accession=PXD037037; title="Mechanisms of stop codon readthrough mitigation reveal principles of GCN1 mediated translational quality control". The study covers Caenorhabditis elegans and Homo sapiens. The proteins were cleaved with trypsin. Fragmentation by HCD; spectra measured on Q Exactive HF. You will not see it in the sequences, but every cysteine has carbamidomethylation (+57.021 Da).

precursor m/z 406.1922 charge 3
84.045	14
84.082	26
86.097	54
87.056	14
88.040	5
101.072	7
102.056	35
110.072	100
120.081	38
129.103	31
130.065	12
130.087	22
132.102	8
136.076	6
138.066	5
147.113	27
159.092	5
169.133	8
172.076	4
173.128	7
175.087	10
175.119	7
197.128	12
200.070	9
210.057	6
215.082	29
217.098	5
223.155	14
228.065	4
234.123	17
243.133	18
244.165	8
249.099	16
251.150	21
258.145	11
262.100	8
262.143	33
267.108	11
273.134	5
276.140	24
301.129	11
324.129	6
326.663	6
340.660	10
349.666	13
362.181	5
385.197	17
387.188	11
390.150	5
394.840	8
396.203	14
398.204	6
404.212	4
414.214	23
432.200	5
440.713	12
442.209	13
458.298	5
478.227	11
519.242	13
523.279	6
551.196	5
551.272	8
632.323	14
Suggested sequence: NFGEHLDQEK [0.99]
Monoisotopic mass: 1215.5520 Da; Precursor error: +2.3 ppm; Backbone bonds with an ion: 6 of 9; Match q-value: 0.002; Taxon: Caenorhabditis elegans; Precursor neutral mass: 1215.555 Da; Order taken from the database: N1-F2, G3-E4, Q8-E9
Ions assigned:
m/z 84.045: immonium E-18
m/z 84.082: immonium K-17
m/z 86.097: immonium L/I
m/z 87.056: a1
m/z 88.040: immonium D
m/z 101.072: immonium Q
m/z 102.056: immonium E
m/z 110.072: immonium H
m/z 120.081: immonium F
m/z 129.103: y1-18
m/z 130.087: y1-17
m/z 147.113: y1
m/z 223.155: int(HL-28)
m/z 234.123: a2
m/z 249.099: int(EH-18)
m/z 251.150: int(HL)
m/z 258.145: y2-18
m/z 267.108: int(EH)
m/z 301.129: b3-18
m/z 324.129: int(GEH)
m/z 340.660: b6-18^2+
m/z 349.666: b6^2+
m/z 385.197: y6^2+
m/z 387.188: y3-17
m/z 404.212: y3
m/z 440.713: y7-18^2+
m/z 478.227: y8^2+
m/z 519.242: y4
m/z 632.323: y5